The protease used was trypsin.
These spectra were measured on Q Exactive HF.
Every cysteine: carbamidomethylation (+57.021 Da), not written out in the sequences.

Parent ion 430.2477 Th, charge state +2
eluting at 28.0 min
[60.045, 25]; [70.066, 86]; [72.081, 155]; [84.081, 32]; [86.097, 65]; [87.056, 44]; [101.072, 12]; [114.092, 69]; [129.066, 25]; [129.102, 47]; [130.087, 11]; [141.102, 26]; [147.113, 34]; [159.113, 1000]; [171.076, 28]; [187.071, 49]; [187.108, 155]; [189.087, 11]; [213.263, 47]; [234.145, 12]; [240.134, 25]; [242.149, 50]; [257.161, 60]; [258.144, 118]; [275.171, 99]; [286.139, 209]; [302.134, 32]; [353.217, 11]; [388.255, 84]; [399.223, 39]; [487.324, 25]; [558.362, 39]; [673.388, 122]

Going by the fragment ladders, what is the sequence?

Precursor neutral mass is 858.481 Da (m/z 430.2477, charge state 2+).

Start at 19.018 (water plus a proton) and follow the y series from the C-terminus:
y1 147.113: +128.095 = K
y2 275.171: +128.058 = Q
y3 388.255: +113.084 = L/I
y4 487.324: +99.069 = V
y5 558.362: +71.038 = A
y6 673.388: +115.026 = D
From the last y ion to the whole peptide (MH+): 186.10 = a gap that could be S + V

b ladder, starting at 1.007 for a proton, read from the N-terminus:
b2 187.108: +186.101 = a gap that could be S + V
b3 302.134: +115.026 = D

Sequence with mass gaps: [186.101]DAVLQK. Leu and Ile weigh the same, so both are written L.

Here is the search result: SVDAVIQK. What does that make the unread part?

SV weighs 186.100, for the gap of 186.101.
Total: 858.481 Da calculated, 858.481 Da from the precursor.

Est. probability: 0.99
Annotation:
y1	147.11
y2	275.17
y3	388.26
y4	487.32
y5	558.36
y6	673.39
b2	187.11
b3	302.13
y1-H2O	129.10
y1-NH3	130.09
y2-H2O	257.16
y2-NH3	258.14
a1	60.05
a2	159.11
int DA	187.07
int IQ	242.15
int VDA	286.14
int DAVI	399.22
immonium V	72.08
immonium K-NH3	84.08
immonium L/I	86.10
immonium Q	101.07